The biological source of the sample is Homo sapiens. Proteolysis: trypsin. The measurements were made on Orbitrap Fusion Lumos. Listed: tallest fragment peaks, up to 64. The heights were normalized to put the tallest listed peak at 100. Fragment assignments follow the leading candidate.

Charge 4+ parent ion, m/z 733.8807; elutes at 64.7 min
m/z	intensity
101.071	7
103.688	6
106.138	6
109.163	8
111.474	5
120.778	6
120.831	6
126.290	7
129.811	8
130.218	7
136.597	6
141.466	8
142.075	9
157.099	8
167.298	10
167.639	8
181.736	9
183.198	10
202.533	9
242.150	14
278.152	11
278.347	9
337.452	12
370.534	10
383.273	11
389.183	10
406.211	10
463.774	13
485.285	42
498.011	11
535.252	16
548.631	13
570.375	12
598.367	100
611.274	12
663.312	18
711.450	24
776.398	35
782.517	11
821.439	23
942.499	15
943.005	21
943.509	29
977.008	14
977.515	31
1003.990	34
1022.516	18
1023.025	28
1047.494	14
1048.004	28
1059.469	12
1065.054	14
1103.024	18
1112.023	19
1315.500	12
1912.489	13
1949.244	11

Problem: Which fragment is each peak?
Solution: [(278.152, "y2 +MK"), (406.211, "y3 +Q"), (535.252, "y4 +E"), (663.312, "y5 +Q"), (776.398, "y6 +I"), (1003.990, "y16++"), (1047.494, "y17++ +S"), (485.285, "b4"), (598.367, "b5 +I"), (711.450, "b6 +L"), (463.774, "b8++ +QS"), (821.439, "b14++"), (942.499, "b16++ +LE"), (1022.516, "b17++ +C(+57.02)"), (389.183, "y3-NH3"), (1103.024, "y18-NH3++"), (570.375, "a5"), (242.150, "internal QI"), (101.071, "immonium Q"), (943.005, "b16++ M+1"), (943.509, "b16++ M+2"), (1023.025, "b17++ M+1"), (1048.004, "y17++ M+1")]

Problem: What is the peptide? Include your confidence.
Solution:
1. RVTQILQSPAFREDLEC(+57.02)LIQEQMK, secure, 99%

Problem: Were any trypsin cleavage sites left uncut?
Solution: Cleavage did not occur after R1 and R12; the total is 2.

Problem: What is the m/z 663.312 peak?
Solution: m/z 663.312: y5, the last 5 residues (QEQMK), charge 1+.